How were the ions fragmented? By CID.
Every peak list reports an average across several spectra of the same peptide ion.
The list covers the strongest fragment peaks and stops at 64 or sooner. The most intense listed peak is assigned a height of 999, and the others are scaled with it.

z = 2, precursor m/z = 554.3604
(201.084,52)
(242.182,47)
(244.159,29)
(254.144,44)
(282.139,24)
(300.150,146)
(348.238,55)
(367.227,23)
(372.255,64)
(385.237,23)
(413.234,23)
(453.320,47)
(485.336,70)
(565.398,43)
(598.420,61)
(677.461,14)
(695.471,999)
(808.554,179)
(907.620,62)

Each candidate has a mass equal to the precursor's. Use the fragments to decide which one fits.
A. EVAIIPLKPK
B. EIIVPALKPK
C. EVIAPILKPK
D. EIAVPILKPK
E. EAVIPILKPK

Select E (EAVIPILKPK). A count of matched b and y ions gives 8 for A, 3 for B, 7 for C, 7 for D and 11 for E.

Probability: 0.99
Peak labels:
  244.159 y2 +PK
  372.255 y3 +K
  485.336 y4 +L
  598.420 y5 +I
  695.471 y6 +P
  348.238 y6^2+
  808.554 y7 +I
  907.620 y8 +V
  201.084 b2 +EA
  300.150 b3 +V
  413.234 b4 +I
  282.139 b3-H2O
  385.237 a4
  242.182 LK internal